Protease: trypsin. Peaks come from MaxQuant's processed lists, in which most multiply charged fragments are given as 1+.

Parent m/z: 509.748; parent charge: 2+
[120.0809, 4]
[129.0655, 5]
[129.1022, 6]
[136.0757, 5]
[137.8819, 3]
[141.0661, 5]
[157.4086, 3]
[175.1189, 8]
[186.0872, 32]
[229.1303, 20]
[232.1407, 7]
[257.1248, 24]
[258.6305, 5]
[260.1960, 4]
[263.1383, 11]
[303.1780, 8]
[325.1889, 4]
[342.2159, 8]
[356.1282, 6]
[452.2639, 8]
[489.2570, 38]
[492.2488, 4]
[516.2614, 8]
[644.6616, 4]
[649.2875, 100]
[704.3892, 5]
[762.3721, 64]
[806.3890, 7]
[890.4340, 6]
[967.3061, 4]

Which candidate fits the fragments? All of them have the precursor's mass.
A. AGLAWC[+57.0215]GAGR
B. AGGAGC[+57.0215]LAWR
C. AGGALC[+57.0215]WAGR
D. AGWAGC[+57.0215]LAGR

C, which is AGGALC[+57.0215]WAGR. Matching the b and y ions to the spectrum gives 5 for A, 6 for B, 10 for C and 5 for D.

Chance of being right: 99%
Annotation: y5 (649.2875); y6 (762.3721); y4 (489.2570); b3 (186.0872); b4 (257.1248); a4 (229.1303); y1 (175.1189); y3 (303.1780); y2 (232.1407); y8 (890.4340); b2 (129.0655)